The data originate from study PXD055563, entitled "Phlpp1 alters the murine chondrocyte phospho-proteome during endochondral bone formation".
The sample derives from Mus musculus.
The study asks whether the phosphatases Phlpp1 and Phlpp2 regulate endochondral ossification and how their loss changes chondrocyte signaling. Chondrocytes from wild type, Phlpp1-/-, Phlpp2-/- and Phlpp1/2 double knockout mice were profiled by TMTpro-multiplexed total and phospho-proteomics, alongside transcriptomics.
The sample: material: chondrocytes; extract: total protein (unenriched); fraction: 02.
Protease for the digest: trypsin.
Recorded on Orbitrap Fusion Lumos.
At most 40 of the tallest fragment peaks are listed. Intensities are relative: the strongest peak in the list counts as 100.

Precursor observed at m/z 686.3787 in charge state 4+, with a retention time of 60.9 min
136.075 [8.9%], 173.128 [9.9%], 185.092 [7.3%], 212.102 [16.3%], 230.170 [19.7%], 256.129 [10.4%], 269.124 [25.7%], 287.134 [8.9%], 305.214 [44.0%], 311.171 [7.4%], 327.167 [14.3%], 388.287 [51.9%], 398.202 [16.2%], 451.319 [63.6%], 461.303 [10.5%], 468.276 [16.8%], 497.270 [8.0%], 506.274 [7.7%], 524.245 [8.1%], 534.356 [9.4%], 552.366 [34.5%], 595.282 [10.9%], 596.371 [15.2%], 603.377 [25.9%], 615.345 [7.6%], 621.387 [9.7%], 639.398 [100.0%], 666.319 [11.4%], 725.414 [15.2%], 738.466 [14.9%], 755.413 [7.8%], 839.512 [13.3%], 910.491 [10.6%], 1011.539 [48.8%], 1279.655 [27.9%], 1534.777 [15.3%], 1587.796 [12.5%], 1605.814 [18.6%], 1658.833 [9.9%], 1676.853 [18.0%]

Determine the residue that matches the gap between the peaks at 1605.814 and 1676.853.
The separation is 71.039, consistent with alanine (A) at residue mass 71.037.

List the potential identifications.
TGQEYK[+304.2071]PGNPSAAAVQTVSTK[+304.2071] [99%]

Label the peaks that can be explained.
136.075: Imm-Y; 185.092: int PS; 212.102: int NP; 256.129: int PSA; 269.124: b3-H2O; 287.134: b3; 305.214: cleaved tag; 327.167: int PSAA; 398.202: int PSAAA; 451.319: y1; 497.270: b6-H2O++; 506.274: b6++; 524.245: int PGNPSA; 534.356: y2-H2O; 552.366: y2; 596.371: int YK[+304.2071]; 621.387: y3-H2O; 639.398: y3; 725.414: int EYK[+304.2071]; 738.466: y4; 839.512: y5; 1011.539: b6; 1279.655: b9; 1534.777: b12; 1587.796: b13-H2O; 1605.814: b13; 1658.833: b14-H2O; 1676.853: b14

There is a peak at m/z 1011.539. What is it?
m/z 1011.539 is identified as b6, representing the first 6 residues (TGQEYK), charge 1+.